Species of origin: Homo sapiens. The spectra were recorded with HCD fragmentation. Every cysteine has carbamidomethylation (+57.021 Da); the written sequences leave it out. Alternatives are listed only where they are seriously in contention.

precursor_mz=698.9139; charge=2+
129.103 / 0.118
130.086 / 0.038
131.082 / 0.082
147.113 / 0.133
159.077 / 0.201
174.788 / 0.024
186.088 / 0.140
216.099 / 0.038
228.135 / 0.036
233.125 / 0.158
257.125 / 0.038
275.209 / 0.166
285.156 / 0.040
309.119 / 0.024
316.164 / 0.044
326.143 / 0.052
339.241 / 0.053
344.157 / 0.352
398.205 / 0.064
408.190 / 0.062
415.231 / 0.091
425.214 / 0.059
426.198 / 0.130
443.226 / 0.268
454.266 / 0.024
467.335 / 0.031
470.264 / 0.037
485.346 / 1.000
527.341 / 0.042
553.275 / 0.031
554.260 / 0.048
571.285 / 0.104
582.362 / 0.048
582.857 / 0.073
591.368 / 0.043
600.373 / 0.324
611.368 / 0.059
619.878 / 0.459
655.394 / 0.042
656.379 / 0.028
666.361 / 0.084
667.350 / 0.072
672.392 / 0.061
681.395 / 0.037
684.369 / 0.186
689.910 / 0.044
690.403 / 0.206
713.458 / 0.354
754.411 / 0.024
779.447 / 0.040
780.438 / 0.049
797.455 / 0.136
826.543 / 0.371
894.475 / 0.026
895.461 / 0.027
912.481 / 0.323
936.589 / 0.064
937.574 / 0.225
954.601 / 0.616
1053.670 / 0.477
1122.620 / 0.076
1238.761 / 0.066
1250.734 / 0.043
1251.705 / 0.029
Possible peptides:
1) SAGQVQLIDPIKK (99%)
Chemical formula: C62H109N17O19
Calculated monoisotopic mass: 1395.8086 Da
Protein: WD repeat-containing protein 20 (WDR20, Q8TBZ3)
Residues: 123-135
Species: Homo sapiens
Order not fixed by the main ion series: P10-I11
Assignments: y1 = 147.113; y2 = 275.209; y4 = 485.346; y5 = 600.373; y6 = 713.458; y7 = 826.543; y8 = 954.601; y9 = 1053.670; y9^2+ = 527.341; y10^2+ = 591.368; y11 = 1238.761; y11^2+ = 619.878; y12^2+ = 655.394; b2 = 159.077; b3 = 216.099; b4 = 344.157; b5 = 443.226; b6 = 571.285; b7 = 684.369; b8 = 797.455; b9 = 912.481; b11 = 1122.620; y1-18 = 129.103; y1-17 = 130.086; y4-18 = 467.335; y5-18 = 582.362; y8-18 = 936.589; y8-17 = 937.574; y10-17^2+ = 582.857; y11-17^2+ = 611.368; b4-18 = 326.143; b5-18 = 425.214; b5-17 = 426.198; b6-18 = 553.275; b6-17 = 554.260; b7-18 = 666.361; b7-17 = 667.350; b8-18 = 779.447; b9-18 = 894.475; b9-17 = 895.461; a2 = 131.082; a4 = 316.164; a5 = 415.231; a7 = 656.379; precursor-18^2+ = 689.910; precursor-17^2+ = 690.403; internal GQ = 186.088; internal QV = 228.135; internal AGQ = 257.125; internal GQV = 285.156; internal PIK = 339.241; internal DPIK = 454.266; internal QLID = 470.264